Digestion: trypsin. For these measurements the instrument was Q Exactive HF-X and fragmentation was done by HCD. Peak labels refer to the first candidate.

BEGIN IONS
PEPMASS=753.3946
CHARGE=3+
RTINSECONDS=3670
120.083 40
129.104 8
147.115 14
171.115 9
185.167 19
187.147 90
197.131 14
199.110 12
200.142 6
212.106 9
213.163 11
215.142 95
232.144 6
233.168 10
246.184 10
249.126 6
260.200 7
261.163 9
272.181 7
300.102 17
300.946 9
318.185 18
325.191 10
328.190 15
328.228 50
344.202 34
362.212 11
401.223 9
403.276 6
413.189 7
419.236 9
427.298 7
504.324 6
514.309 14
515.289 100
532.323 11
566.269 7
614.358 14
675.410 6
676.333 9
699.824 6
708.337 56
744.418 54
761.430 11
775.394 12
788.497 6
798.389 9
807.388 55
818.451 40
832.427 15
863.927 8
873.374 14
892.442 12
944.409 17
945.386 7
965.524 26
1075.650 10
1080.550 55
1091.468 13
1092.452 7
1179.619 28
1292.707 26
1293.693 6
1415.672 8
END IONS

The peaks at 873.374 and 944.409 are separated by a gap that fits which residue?
Delta = 71.035; match: alanine (A) (residue mass 71.037).

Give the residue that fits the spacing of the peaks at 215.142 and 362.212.
Subtraction gives 147.070, which matches the residue mass of phenylalanine (F) (147.068).

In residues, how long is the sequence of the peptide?
A total of 21 residues.

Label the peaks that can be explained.
232.144: y2, 873.374: y8, 944.409: y9, 1415.672: y13, 708.337: y13^2, 807.388: y15^2, 863.927: y16^2, 892.442: y17^2, 215.142: b2, 362.212: b3, 532.323: b5, 676.333: y13-CH4SO^2, 699.824: y13-NH3^2, 775.394: y15-CH4SO^2, 798.389: y15-H2O^2, 197.131: b2-H2O, 344.202: b3-H2O, 514.309: b5-H2O, 187.147: a2, 504.324: a5, 171.115: int. LG, 199.110: int. PT, 212.106: int. PN, 233.168: int. FL-CO, 249.126: int. TF, 261.163: int. FL, 318.185: int. FLG, 325.191: int. PNL, 419.236: int. TFLG, 120.083: immonium F

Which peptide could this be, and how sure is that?
ITFLGLPTPNLFAGGENM(ox)HGR
Confidence in the match: 99%
Close rivals: n/a

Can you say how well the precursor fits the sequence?
A theoretical m/z of 753.3844 puts the error at +13.5 ppm.